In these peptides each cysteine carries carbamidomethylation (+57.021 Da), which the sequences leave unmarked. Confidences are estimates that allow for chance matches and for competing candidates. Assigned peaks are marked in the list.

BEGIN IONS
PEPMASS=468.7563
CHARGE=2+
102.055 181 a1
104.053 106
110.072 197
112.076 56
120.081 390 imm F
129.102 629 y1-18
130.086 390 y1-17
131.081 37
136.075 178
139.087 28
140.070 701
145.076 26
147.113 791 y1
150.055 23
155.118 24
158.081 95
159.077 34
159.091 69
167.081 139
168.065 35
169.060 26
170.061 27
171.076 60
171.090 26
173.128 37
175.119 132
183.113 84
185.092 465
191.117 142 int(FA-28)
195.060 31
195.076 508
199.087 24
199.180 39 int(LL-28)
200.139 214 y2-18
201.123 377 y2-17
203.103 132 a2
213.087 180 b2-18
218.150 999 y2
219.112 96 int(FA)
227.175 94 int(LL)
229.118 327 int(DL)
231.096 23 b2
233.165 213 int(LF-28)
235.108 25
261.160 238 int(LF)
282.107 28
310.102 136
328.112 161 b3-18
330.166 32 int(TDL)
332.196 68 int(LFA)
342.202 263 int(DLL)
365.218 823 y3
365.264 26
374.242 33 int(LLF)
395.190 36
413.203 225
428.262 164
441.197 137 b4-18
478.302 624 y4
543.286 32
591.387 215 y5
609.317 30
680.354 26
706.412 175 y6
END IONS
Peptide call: ETDLLFAK
Estimated confidence: 99%
Calculated mass: 935.4964 Da; Error: +1.8 ppm; Backbone bonds with an ion: 6 of 7; Protein: Phosphoserine phosphatase (NCU06554, Q1K8F2); Protein positions: 204-211; Taxon: Neurospora crassa; Neutral mass: 935.498 Da

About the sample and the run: The sample originates from Neurospora crassa. The study asks how Neurospora crassa changes protein phosphorylation in the first minutes after sensing plant cell wall-related sugars. Sucrose-grown wild-type mycelium was starved briefly, then shifted for 2 min to D-galacturonic acid plus L-rhamnose, D-glucose, D-xylose, cellobiose or glucomannodextrins, or kept for 1 h without carbon, with 4 biological replicates. Global proteome and IMAC-enriched phosphoproteome were measured label-free. Proteolysis was carried out with trypsin. The instrument in this experiment was Q Exactive.